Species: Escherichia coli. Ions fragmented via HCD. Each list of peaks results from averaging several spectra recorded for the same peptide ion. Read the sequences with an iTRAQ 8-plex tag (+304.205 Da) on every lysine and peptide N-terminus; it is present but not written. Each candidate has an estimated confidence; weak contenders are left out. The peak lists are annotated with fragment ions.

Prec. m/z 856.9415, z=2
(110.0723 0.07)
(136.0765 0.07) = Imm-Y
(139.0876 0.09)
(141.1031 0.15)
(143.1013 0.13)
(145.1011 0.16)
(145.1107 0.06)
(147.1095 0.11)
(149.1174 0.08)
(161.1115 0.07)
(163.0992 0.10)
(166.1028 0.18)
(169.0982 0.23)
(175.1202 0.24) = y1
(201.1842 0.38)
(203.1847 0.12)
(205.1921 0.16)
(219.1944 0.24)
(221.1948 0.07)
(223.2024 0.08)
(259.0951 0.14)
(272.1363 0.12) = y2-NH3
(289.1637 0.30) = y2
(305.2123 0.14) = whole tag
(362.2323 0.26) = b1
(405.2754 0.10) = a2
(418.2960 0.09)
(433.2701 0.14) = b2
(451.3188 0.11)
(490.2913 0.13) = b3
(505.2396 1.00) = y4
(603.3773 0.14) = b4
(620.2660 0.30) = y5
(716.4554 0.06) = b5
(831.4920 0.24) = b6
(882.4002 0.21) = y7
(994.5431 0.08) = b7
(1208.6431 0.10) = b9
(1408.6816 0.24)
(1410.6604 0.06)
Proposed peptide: GAGLLDYVN[Deamidated]SENR
P(correct): 99%
Modifications: deamidation on N9 | Calculated monoisotopic mass: 1711.8684 Da | Cleavages seen: 11 of 12 | Organism: Escherichia coli | Residues whose order the peaks leave open: S10-E11